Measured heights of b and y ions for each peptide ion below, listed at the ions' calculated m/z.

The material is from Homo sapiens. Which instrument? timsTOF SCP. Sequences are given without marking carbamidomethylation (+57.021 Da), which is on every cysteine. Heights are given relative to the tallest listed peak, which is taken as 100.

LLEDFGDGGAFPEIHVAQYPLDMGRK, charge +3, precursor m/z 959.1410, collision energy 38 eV
471.245 (6.2) b4
589.803 (100.0) y10(2+)
618.313 (63.7) b5
790.362 (63.7) b7
816.440 (34.9) y7
847.383 (62.3) b8
877.456 (58.2) y15(2+)
950.991 (69.9) y16(2+)
975.442 (42.5) b10
986.509 (43.1) y17(2+)
1101.044 (72.6) y20(2+)
1107.562 (41.1) y9
1129.555 (14.4) y21(2+)

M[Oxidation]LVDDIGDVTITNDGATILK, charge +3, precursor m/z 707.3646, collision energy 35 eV
261.127 (31.9) b2
359.211 (46.3) y7(2+)
360.195 (46.3) b3
416.232 (43.1) y8(2+)
474.329 (39.4) y4
475.222 (27.7) b4
545.366 (52.6) y5
590.249 (45.2) b5
602.387 (45.8) y6
703.333 (34.0) b6
717.414 (81.4) y7
760.355 (43.6) b7
831.457 (43.1) y8
875.382 (39.4) b8
932.505 (100.0) y9
974.450 (4.8) b9
1045.589 (90.4) y10
1075.498 (29.8) b10
1146.636 (50.0) y11

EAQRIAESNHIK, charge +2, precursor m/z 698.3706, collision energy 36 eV
397.256 (74.3) y3
485.247 (73.6) b4
511.299 (68.1) y4
598.331 (29.9) y5
669.368 (62.5) b6
727.373 (66.7) y6
798.410 (32.6) y7
885.442 (31.9) b8
999.485 (100.0) b9
1136.544 (36.8) b10

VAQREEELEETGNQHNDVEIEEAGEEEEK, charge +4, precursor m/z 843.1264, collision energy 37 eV
360.656 (54.3) y6(2+)
405.198 (57.6) y3
421.704 (56.5) b7(2+)
478.246 (66.8) b8(2+)
525.217 (50.5) y9(2+)
534.241 (49.5) y4
542.767 (55.4) b9(2+)
607.288 (42.9) b10(2+)
646.280 (45.1) y11(2+)
663.283 (44.6) y5
720.305 (70.1) y6
791.342 (100.0) y7
842.400 (42.4) b7
920.384 (73.9) y8
955.484 (40.2) b8
990.438 (46.7) b17(2+)
1028.441 (60.3) y18(2+)
1039.972 (49.5) b18(2+)
1049.427 (33.7) y9
1084.527 (56.0) b9
1104.494 (42.4) b19(2+)
1161.036 (48.9) b20(2+)
1208.007 (34.2) y21(2+)
1213.570 (14.7) b10
1225.557 (45.1) b21(2+)

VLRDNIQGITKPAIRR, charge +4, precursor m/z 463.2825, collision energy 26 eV
299.669 (38.1) b5(2+)
306.701 (50.7) y5(2+)
331.220 (45.3) y2
370.748 (42.2) y6(2+)
421.272 (87.5) y7(2+)
477.814 (55.2) y8(2+)
484.288 (46.2) b4
506.325 (100.0) y9(2+)
515.341 (53.8) y4
570.354 (80.7) y10(2+)
598.331 (86.1) b5
612.394 (32.7) y5
711.415 (45.8) b6
740.489 (36.3) y6
839.473 (28.2) b7
841.537 (46.6) y7
896.495 (34.1) b8

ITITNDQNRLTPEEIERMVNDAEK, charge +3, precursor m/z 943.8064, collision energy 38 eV
347.193 (96.6) y3
462.219 (54.4) y4
481.740 (83.0) y8(2+)
528.775 (48.3) b9(2+)
543.314 (27.9) b5
602.803 (72.1) y10(2+)
658.341 (45.6) b6
675.331 (68.0) y6
780.372 (64.6) y13(2+)
1012.524 (100.0) b17(2+)
1270.675 (32.0) b11
1342.153 (51.7) b23(2+)

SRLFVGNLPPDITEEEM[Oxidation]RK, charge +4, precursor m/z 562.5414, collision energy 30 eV
504.293 (59.3) b4
603.361 (62.0) b5
632.298 (99.1) y10(2+)
660.383 (25.7) b6
680.824 (88.5) y11(2+)
708.334 (100.0) y5
737.366 (20.3) y12(2+)
774.426 (62.8) b7
1051.509 (46.9) y8

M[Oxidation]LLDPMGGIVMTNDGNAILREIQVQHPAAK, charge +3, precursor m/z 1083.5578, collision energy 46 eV
261.127 (62.5) b2
374.211 (56.7) b3
489.238 (71.1) b4
586.291 (37.5) b5
717.331 (76.0) b6
774.352 (49.0) b7
944.458 (89.4) b9
1153.108 (90.4) y21(2+)
1209.650 (8.7) y22(2+)
1266.671 (31.7) y24(2+)
1380.718 (100.0) y26(2+)
1561.706 (8.7) b15

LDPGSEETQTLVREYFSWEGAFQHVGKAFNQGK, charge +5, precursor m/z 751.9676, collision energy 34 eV
425.233 (62.8) y8(2+)
543.296 (78.1) y10(2+)
593.304 (84.7) y5
680.860 (61.3) y12(2+)
716.378 (70.8) y13(2+)
728.310 (59.1) b7
744.889 (62.8) y14(2+)
809.410 (100.0) y15(2+)
829.357 (32.1) b8
849.458 (73.0) y8
902.450 (39.4) y16(2+)
948.526 (14.6) y9
1019.500 (89.8) y18(2+)
1058.464 (34.3) b10
1165.553 (23.4) y20(2+)
1655.794 (6.6) b29(2+)

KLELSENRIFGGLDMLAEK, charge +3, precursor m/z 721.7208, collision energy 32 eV
242.186 (50.6) b2
276.155 (57.0) y2
371.229 (48.8) b3
460.277 (54.6) y4
484.313 (10.5) b4
571.345 (45.3) b5
591.317 (52.9) y5
615.846 (77.3) b10(2+)
706.344 (33.1) y6
732.387 (100.0) y13(2+)
786.923 (43.0) b14(2+)
796.909 (37.8) y14(2+)
814.430 (19.2) b7
819.428 (13.4) y7
840.425 (53.5) y15(2+)
896.967 (61.6) y16(2+)
933.471 (41.3) y9
944.503 (28.5) b17(2+)
961.488 (64.0) y17(2+)
1009.025 (44.8) b18(2+)
1018.030 (66.3) y18(2+)

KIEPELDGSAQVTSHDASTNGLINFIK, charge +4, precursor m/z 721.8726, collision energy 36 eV
242.186 (23.9) b2
260.197 (31.2) y2
371.229 (94.9) b3
374.242 (85.6) y6(2+)
407.265 (29.4) y3
413.221 (79.8) b7(2+)
441.732 (44.1) b8(2+)
485.248 (48.5) b9(2+)
520.767 (40.1) b10(2+)
521.308 (100.0) y4
584.796 (70.2) b11(2+)
597.324 (88.2) b5
634.330 (37.9) b12(2+)
634.392 (68.0) y5
646.846 (38.2) y12(2+)
710.408 (43.0) b6
715.375 (33.4) y13(2+)
747.476 (22.8) y6
758.891 (30.2) y14(2+)
804.498 (75.0) y7
809.415 (46.7) y15(2+)
825.435 (7.4) b7
854.413 (49.3) b16(2+)
858.949 (76.1) y16(2+)
882.457 (30.2) b8
889.931 (30.2) b17(2+)
918.541 (36.4) y8
922.979 (34.6) y17(2+)
933.447 (28.3) b18(2+)
958.497 (25.7) y18(2+)
969.489 (17.7) b9
1002.013 (28.7) y19(2+)
1019.588 (16.2) y9
1030.524 (20.2) y20(2+)
1040.526 (22.4) b10
1069.503 (45.2) b21(2+)
1088.037 (37.5) y21(2+)
1144.579 (32.3) y22(2+)
1168.584 (3.7) b11
1177.658 (22.1) y11